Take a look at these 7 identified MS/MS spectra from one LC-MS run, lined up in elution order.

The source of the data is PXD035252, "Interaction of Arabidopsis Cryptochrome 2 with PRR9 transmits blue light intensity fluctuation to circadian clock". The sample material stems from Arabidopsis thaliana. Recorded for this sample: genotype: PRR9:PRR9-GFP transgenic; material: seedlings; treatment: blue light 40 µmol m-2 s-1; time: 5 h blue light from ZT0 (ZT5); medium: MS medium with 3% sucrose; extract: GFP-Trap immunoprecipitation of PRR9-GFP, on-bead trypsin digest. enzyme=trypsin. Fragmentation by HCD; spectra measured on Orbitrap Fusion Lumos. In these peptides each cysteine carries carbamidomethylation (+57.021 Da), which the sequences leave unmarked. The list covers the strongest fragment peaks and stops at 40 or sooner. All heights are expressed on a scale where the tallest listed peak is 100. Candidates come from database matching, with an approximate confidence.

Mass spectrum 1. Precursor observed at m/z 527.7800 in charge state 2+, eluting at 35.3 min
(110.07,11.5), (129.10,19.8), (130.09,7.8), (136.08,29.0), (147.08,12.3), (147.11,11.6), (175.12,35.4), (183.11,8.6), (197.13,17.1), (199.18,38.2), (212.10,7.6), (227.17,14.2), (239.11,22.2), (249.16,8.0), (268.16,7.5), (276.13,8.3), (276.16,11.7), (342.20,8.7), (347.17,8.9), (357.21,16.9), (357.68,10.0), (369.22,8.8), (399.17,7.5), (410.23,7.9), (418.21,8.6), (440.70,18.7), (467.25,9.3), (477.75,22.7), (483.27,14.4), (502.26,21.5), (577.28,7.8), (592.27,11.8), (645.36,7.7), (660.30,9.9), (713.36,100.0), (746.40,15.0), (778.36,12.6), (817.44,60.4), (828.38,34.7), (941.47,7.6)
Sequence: ILDPNPETR
Match confidence: confident, 98%
PTMs: none
Calculated monoisotopic mass: 1053.5455 Da
Marked peaks: y(6) = 713.36, a(2) = 199.18, y(1) = 175.12, y(7) = 828.38, y(4) = 502.26, b(2) = 227.17, y(2) = 276.16, b(3) = 342.20, y(8) = 941.47

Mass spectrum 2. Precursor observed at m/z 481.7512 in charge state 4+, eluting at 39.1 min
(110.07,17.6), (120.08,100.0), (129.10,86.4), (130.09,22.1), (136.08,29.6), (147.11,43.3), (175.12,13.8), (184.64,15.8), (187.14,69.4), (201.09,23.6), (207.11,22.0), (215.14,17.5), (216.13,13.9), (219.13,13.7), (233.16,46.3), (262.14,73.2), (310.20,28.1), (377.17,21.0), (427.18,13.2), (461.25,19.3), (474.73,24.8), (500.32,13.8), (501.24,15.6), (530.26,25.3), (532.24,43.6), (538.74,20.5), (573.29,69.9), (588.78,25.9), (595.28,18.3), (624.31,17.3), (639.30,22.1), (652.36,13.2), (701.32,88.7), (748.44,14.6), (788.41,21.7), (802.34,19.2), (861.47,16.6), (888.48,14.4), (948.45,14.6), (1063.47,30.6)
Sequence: KKGVSFTIDCSKPVDDK
Match confidence: confident, 99%
PTMs: only the fixed ones
Calculated monoisotopic mass: 1922.9772 Da
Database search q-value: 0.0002
Marked peaks: imm(F) = 120.08, b(2)^2 = 129.10, y(2) = 262.14, y(5) = 573.29, TI-28 internal = 187.14, y(9)^2 = 532.24, y(1) = 147.11, y(9) = 1063.47, y(10)^2 = 588.78, y(8)^2 = 474.73, y(11)^2 = 639.30, y(1)-17 = 130.09, y(7) = 788.41, y(3) = 377.17, TI internal = 215.14, y(8) = 948.45, b(7) = 748.44, SK internal = 216.13, b(5) = 500.32, PVDD internal = 427.18

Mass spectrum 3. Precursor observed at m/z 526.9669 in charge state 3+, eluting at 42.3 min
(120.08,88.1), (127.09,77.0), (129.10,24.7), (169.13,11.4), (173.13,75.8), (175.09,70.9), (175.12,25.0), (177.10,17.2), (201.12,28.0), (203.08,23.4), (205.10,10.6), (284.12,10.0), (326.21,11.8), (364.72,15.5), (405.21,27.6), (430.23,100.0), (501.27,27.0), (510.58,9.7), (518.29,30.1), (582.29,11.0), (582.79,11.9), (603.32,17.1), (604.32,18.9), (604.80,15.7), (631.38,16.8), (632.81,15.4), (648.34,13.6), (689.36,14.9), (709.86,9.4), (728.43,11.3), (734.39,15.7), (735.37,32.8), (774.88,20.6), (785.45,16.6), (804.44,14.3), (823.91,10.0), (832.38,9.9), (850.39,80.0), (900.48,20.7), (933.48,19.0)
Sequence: KKPEPVDGPLLTER
Match confidence: confident, 99%
PTMs: none
Calculated monoisotopic mass: 1577.8777 Da
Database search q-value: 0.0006
Marked peaks: y(4) = 518.29, y(3) = 405.21, y(4)-17 = 501.27, y(1) = 175.12, b(2)^2 = 129.10, y(8) = 900.48, y(11)-18^2 = 604.32, y(5) = 631.38, y(7) = 785.45, y(6)^2 = 364.72, y(6) = 728.43

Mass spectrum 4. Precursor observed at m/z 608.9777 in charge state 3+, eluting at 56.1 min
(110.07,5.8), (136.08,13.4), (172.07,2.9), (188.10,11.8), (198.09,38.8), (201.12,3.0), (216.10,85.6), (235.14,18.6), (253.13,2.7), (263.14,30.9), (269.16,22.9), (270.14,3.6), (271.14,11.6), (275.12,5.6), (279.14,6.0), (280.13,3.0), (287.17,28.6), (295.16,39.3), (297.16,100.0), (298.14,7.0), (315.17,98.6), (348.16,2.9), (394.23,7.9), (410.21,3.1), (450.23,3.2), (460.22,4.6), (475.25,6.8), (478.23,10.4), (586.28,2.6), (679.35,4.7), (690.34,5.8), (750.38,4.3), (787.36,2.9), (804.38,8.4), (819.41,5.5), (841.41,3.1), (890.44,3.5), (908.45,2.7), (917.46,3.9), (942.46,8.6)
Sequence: NGHLSGLASALNSQGPSSK
Match confidence: probable, 90%
PTMs: none
Calculated monoisotopic mass: 1823.9126 Da
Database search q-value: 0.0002
Marked peaks: y(8) = 804.38, y(5) = 475.25, imm(H) = 110.07, y(7) = 690.34, b(6)-17^2 = 275.12, b(9)-18 = 819.41, b(7) = 679.35, b(8) = 750.38, y(9) = 917.46, b(10)-18 = 890.44, y(9)-18^2 = 450.23, b(9)-18^2 = 410.21, b(2) = 172.07, y(8)-17 = 787.36, b(10) = 908.45, y(6)-17 = 586.28

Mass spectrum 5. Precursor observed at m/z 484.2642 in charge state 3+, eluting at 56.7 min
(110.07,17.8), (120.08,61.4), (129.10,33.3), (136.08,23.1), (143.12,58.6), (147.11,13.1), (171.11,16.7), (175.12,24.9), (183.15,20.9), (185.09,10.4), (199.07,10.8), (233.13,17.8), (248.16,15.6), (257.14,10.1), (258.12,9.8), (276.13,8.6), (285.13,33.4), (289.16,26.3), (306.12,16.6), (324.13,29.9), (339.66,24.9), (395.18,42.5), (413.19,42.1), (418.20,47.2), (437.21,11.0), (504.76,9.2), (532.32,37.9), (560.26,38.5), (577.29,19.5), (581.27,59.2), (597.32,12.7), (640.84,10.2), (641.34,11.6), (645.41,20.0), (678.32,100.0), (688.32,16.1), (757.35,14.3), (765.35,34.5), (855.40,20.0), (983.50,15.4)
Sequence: GLSPIKDESYLTK
Match confidence: confident, 99%
PTMs: none
Calculated monoisotopic mass: 1449.7715 Da
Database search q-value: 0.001
Marked peaks: a(2) = 143.12, y(1)-18 = 129.10, imm(Y) = 136.08, b(2) = 171.11, y(2) = 248.16, y(8) = 983.50, y(1) = 147.11, y(10)^2 = 597.32, y(11)^2 M+1 = 641.34, y(11)^2 = 640.84
Looks chimeric with: HFQFQSPYEGGR (3+, m/z 484.89): y(1) = 175.12, b(2) = 285.13, y(3) = 289.16, b(3) = 413.19, y(4) = 418.20, b(4) = 560.26, y(5) = 581.27, y(6) = 678.32, b(5) = 688.32, y(7) = 765.35

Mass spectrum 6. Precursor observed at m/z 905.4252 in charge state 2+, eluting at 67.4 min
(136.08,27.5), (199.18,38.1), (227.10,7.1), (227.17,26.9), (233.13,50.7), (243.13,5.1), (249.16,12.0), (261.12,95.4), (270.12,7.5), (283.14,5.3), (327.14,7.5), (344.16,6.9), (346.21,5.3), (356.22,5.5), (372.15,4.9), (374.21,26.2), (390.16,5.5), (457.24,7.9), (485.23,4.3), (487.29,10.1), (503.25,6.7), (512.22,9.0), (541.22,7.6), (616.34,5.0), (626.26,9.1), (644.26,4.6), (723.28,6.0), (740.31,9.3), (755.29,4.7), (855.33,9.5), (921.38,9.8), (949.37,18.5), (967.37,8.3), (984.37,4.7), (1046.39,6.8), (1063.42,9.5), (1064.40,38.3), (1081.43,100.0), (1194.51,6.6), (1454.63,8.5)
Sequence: LLEPYIPEDNNGQGHN
Match confidence: confident, 99%
PTMs: none
Calculated monoisotopic mass: 1808.8329 Da
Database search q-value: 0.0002
Marked peaks: y(10) = 1081.43, PY internal = 261.12, PY-28 internal = 233.13, y(10)-17 = 1064.40, a(2) = 199.18, imm(Y) = 136.08, b(2) = 227.17, PYI internal = 374.21, y(8) = 855.33, y(10)-18 = 1063.42, y(7) = 740.31, y(6) = 626.26, y(5) = 512.22, y(13) = 1454.63, y(10)^2 = 541.22, y(2) = 270.12, y(3) = 327.14, EP internal = 227.10, LEPY internal = 503.25, y(11) = 1194.51, y(7)-17 = 723.28, EPY internal = 390.16, b(3) = 356.22, LE internal = 243.13, b(5) = 616.34, EPY-18 internal = 372.15, y(9) = 984.37

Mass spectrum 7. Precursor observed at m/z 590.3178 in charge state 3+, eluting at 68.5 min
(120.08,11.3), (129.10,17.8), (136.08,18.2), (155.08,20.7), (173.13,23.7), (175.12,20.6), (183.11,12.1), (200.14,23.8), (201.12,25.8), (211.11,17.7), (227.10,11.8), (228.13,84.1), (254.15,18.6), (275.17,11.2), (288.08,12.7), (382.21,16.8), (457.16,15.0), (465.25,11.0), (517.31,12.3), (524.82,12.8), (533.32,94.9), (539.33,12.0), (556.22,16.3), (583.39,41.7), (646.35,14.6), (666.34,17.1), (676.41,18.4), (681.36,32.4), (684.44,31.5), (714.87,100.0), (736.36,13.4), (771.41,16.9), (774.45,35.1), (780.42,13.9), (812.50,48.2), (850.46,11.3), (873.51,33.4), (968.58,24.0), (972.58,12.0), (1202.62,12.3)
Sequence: INLPEDDVVKETQIR
Match confidence: confident, 99%
PTMs: none
Calculated monoisotopic mass: 1767.9367 Da
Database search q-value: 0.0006
Marked peaks: y(12)^2 = 714.87, b(2) = 228.13, y(6) = 774.45, y(7) = 873.51, a(2) = 200.14, y(1) = 175.12, b(2)-17 = 211.11, y(11)^2 = 666.34, y(13)^2 = 771.41, PEDDV internal = 556.22, PEDD internal = 457.16, y(5) = 646.35, y(4) = 517.31, y(8) = 972.58, PE internal = 227.10